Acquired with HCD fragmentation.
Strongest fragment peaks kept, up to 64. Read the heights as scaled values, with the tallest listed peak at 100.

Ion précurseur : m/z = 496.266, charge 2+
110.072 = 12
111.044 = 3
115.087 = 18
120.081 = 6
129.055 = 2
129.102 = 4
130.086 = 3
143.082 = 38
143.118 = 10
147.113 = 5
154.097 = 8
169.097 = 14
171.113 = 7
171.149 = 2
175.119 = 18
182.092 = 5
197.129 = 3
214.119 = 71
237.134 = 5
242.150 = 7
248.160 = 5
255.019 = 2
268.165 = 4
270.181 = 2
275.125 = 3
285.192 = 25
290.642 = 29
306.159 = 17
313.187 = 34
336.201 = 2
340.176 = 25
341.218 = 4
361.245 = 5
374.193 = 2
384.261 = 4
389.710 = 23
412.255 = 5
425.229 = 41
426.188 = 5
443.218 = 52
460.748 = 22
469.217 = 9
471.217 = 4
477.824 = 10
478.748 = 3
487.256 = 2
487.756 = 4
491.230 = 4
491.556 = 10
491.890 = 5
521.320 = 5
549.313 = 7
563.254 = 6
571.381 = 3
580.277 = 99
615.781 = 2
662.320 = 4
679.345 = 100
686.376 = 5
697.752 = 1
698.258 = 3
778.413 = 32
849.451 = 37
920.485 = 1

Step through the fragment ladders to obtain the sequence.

At charge 2+, a precursor m/z of 496.266 gives a neutral mass of 990.517 Da.

The y ladder begins at 19.018 (water plus a proton) and is read from the C-terminus:
y1 175.119: +156.101 = R
y2 306.159: +131.040 = M
y3 443.218: +137.059 = H
y4 580.277: +137.059 = H
y5 679.345: +99.068 = V
y6 778.413: +99.068 = V
y7 849.451: +71.038 = A
y8 920.485: +71.034 = A
The whole peptide (MH+) lies 71.04 above the last y ion, matching A

b series, N-terminal residue first, counted from a proton (1.007):
b2 143.082: +142.075 = a gap consistent with A + A
b3 214.119: +71.037 = A
b4 313.187: +99.068 = V
b5 412.255: +99.068 = V
b6 549.313: +137.058 = H
b7 686.376: +137.063 = H
Final b -> MH+ less water: 287.14 = possibly M + R, or T + W (order not shown)

So the match is AAAVVHHMR, and its mass works out to 990.518 Da.

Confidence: almost certain, 99%
Ion assignments: 175.12 -> y1; 306.16 -> y2; 443.22 -> y3; 580.28 -> y4; 290.64 -> y4++; 679.35 -> y5; 340.18 -> y5++; 778.41 -> y6; 389.71 -> y6++; 849.45 -> y7; 425.23 -> y7++; 920.49 -> y8; 460.75 -> y8++; 143.08 -> b2; 214.12 -> b3; 313.19 -> b4; 412.26 -> b5; 549.31 -> b6; 686.38 -> b7; 426.19 -> y3-NH3; 563.25 -> y4-NH3; 662.32 -> y5-NH3; 115.09 -> a2; 285.19 -> a4; 384.26 -> a5; 521.32 -> a6; 487.26 -> precursor-H2O++; 487.76 -> precursor-NH3++; 143.12 -> internal AV-CO; 171.11 -> internal AV; 237.13 -> internal VH; 242.15 -> internal AAV; 270.18 -> internal AVV; 275.13 -> internal HH; 336.20 -> internal VVH; 341.22 -> internal AAVV; 374.19 -> internal VHH; 110.07 -> H immonium